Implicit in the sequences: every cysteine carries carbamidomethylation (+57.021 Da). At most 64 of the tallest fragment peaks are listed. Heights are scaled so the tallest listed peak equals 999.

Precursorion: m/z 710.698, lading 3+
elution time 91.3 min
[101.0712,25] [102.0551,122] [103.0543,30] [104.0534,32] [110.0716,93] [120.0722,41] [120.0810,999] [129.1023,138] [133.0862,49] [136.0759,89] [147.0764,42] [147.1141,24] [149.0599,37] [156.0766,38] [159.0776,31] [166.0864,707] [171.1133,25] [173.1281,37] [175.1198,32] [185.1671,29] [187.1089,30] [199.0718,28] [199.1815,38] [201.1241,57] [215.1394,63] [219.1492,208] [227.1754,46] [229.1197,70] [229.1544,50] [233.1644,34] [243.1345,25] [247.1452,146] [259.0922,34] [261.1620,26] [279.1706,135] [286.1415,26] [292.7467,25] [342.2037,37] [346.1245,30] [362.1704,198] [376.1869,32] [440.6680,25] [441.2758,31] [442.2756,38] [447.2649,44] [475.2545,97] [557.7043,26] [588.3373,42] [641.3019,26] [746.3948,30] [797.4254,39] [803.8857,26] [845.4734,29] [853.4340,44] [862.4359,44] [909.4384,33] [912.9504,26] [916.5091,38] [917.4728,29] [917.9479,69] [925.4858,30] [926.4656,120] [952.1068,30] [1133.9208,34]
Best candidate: VFDLLKEASNKFNSEELF (prob. 99%)
Modified residues: none; Calculated monoisotopic mass: 2129.0681 Da; Share of listed intensity explained: 72%; Backbone bonds with an ion: 9 of 17; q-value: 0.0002; Protein's organism: Marchantia polymorpha; Observed mass: 2129.072 Da
Assigned peaks:
[101.0712,25][unassigned] [102.0551,122][imm(E)] [103.0543,30][unassigned] [104.0534,32][unassigned] [110.0716,93][unassigned] [120.0722,41][unassigned] [120.0810,999][imm(F)] [129.1023,138][unassigned] [133.0862,49][unassigned] [136.0759,89][unassigned] [147.0764,42][unassigned] [147.1141,24][unassigned] [149.0599,37][unassigned] [156.0766,38][unassigned] [159.0776,31][AS internal] [166.0864,707][y1] [171.1133,25][unassigned] [173.1281,37][unassigned] [175.1198,32][unassigned] [185.1671,29][unassigned] [187.1089,30][unassigned] [199.0718,28][unassigned] [199.1815,38][LL-CO internal] [201.1241,57][DL-CO internal] [215.1394,63][EL-CO internal] [219.1492,208][a2] [227.1754,46][LL internal] [229.1197,70][DL internal] [229.1544,50][unassigned] [233.1644,34][unassigned] [243.1345,25][EL internal] [247.1452,146][b2] [259.0922,34][EE internal] [261.1620,26][y2-H2O] [279.1706,135][y2] [286.1415,26][unassigned] [292.7467,25][unassigned] [342.2037,37][DLL internal] [346.1245,30][SEE internal] [362.1704,198][b3] [376.1869,32][FDL internal] [440.6680,25][unassigned] [441.2758,31][unassigned] [442.2756,38][unassigned] [447.2649,44][unassigned] [475.2545,97][b4] [557.7043,26][unassigned] [588.3373,42][b5] [641.3019,26][unassigned] [746.3948,30][unassigned] [797.4254,39][b14++] [803.8857,26][unassigned] [845.4734,29][b7] [853.4340,44][b15-NH3++] [862.4359,44][unassigned] [909.4384,33][unassigned] [912.9504,26][unassigned] [916.5091,38][b8] [917.4728,29][b16-H2O++] [917.9479,69][b16-NH3++] [925.4858,30][unassigned] [926.4656,120][b16++] [952.1068,30][unassigned] [1133.9208,34][unassigned]

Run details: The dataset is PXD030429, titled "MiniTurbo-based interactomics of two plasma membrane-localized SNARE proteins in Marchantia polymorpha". Derived from Marchantia polymorpha. The peptides come from proteins digested with trypsin. Precursors were fragmented using HCD; instrument: Q Exactive.